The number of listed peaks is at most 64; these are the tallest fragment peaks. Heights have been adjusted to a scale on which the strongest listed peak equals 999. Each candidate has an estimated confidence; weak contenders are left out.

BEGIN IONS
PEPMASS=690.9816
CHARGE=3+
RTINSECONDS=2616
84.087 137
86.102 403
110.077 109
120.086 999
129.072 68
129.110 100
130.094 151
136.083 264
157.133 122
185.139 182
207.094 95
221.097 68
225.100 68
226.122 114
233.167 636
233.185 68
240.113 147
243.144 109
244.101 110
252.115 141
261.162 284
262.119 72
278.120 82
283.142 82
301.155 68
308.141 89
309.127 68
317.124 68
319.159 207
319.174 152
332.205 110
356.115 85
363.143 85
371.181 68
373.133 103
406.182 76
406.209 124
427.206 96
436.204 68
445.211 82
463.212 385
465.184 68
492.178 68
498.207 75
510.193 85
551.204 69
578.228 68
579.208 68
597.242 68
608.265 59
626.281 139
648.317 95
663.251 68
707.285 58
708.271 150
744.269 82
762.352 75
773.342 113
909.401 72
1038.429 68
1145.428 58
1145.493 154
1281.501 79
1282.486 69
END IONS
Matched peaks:
| m/z | ion |
|---|---|
| 319.159 | y3 |
| 406.182 | y4 |
| 463.212 | y5 |
| 626.281 | y6 |
| 773.342 | y7 |
| 1145.493 | y10 |
| 1282.486 | y11 |
| 261.162 | b2 |
| 332.205 | b3 |
| 301.155 | y3-18 |
| 445.211 | y5-18 |
| 608.265 | y6-18 |
| 243.144 | b2-18 |
| 233.167 | a2 |
| 373.133 | int. NEE |
| 510.193 | int. HNEE |
Candidates, best first:
#1 FLALEQSHNEEFYGSGDK, 0.99
Modifications: none
Calculated mass: 2069.9330 Da
Precursor error: -4.9 ppm
Share of listed intensity explained: 32%
Cleavages seen: 9 of 17
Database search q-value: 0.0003
Neutral mass: 2069.923 Da
Order not fixed by the main ion series: F1-L2, L4-S7, N9-E11, G16-K18

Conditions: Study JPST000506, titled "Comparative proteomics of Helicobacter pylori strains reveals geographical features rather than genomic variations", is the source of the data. Conditions of this sample: organism: Helicobacter pylori. The proteins underwent trypsin digestion.